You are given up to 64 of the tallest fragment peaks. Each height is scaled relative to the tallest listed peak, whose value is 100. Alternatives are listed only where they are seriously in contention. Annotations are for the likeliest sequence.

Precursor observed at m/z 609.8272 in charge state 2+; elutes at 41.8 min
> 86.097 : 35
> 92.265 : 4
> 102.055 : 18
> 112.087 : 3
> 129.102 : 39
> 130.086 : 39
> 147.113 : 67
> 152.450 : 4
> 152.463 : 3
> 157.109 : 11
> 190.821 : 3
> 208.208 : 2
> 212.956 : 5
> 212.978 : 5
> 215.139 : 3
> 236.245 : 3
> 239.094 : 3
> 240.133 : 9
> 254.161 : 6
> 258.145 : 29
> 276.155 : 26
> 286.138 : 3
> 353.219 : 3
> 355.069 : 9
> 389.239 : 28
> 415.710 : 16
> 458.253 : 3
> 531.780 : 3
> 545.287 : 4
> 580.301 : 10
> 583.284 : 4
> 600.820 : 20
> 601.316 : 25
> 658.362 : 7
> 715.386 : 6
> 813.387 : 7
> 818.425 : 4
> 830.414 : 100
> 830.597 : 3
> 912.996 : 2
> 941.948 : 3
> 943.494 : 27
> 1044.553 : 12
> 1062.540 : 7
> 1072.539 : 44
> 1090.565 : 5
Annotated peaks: y(1) +K (147.113) | y(2) +E (276.155) | y(3) +L (389.239) | y(8) (818.425) | y(10) +PF (1062.540) | y(10)^2 (531.780) | b(2) +RP (254.161) | b(5) +FSG (545.287) | b(6) +L (658.362) | b(7) +G (715.386) | b(8) +D (830.414) | b(8)^2 (415.710) | b(9) +L (943.494) | b(10) +E (1072.539) | y(1)-H2O (129.102) | y(1)-NH3 (130.086) | y(2)-H2O (258.145) | b(8)-NH3 (813.387) | precursor-H2O^2 (600.820) | precursor-NH3^2 (601.316) | int LGD (286.138) | imm(L/I) (86.097) | imm(E) (102.055) | imm(R-NH3) (112.087)
Possible peptides:
1. RPFSGLGDLEK, 99%
Mods: none
Calculated monoisotopic mass: 1217.6404 Da
Explained intensity: 84%
Bond coverage: 9 of 10
Species: Bos taurus
Neutral mass: 1217.640 Da
Order not shown by the fragments: S4-G5

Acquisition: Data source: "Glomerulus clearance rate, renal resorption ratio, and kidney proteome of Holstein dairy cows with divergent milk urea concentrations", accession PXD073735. The sample material stems from Bos taurus. Conditions of this sample: strain: German Holstein; material: kidney cortex and medulla; medium: total mixed ration, 15% crude protein. Digestion enzyme: trypsin. Instrument used: Q Exactive HF.